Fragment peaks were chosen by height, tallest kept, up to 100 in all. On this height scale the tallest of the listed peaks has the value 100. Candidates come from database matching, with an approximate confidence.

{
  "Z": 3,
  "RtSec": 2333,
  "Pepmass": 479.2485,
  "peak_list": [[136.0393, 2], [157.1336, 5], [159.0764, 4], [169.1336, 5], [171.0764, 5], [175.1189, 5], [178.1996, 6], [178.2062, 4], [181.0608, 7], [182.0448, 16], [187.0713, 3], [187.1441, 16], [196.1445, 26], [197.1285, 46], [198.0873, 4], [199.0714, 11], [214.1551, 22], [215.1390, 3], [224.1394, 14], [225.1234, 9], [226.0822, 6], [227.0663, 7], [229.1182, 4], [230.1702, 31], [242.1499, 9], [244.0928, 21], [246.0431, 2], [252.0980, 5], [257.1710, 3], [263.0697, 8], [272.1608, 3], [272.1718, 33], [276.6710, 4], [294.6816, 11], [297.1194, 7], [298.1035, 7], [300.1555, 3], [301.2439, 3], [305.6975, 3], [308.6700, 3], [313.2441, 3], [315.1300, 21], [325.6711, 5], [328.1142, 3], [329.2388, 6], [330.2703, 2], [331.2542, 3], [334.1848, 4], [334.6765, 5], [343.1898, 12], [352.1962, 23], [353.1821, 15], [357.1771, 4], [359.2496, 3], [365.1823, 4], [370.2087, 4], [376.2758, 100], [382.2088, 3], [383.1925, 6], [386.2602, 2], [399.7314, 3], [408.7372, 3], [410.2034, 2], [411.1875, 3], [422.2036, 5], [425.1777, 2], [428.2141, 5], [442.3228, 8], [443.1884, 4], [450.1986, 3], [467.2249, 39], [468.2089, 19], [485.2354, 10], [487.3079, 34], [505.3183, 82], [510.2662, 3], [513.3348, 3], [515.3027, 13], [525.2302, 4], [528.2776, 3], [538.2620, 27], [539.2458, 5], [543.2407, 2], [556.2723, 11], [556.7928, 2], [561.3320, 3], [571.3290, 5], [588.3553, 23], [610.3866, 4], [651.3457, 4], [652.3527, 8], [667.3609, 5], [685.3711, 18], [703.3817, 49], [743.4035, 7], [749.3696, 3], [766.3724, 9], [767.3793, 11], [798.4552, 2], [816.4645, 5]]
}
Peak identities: internal DA-CO 159.08; internal DA 187.07; a2 214.16; b2-H2O 224.14; b2-NH3 225.12; internal ID 229.12; tag ion 230.17; b2 242.15; internal QD 244.09; internal DM[Oxidation] 263.07; internal DAI 300.16; internal QDA 315.13; b3-H2O 352.20; b3-NH3 353.18; internal IQD 357.18; y1-NH3 359.25; b3 370.21; y1 376.28; internal IQDA 428.21; b4-H2O 467.22; b4-NH3 468.21; b4 485.24; y2-H2O 487.31; y2 505.32; a5 528.28; b5-H2O 538.26; b5-NH3 539.25; b5 556.27; y3-CH4SO 588.36; b6-H2O 651.35; y3 652.35; y4-CH4SO 703.38; y4-H2O 749.37; b7-H2O 766.37; y4 767.38; y5-CH4SO 816.46
ID: QIQDAIDM[Oxidation]EK[TMT6plex]
Estimated probability: 99%
Could also be: none close
Chemical formula: C57[13C]4H103N14[15N]O22S
Calculated monoisotopic mass: 1434.7227 Da
Mass error: +0.7 ppm
Intensity explained: 60%
Bond coverage: 8 of 9
Neutral mass: 1434.724 Da

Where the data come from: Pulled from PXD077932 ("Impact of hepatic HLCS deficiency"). The sample was taken from Mus musculus. Experimental condition: run type: fraction series; material: liver; genotype: Hlcs floxed; time: 24 h fasted; tmt mix: eGFP-injected control and iCre-injected Hlcs liver knockout; fraction: 13. Digest: trypsin. Fragmentation was carried out by HCD, with Orbitrap Fusion Lumos as the instrument.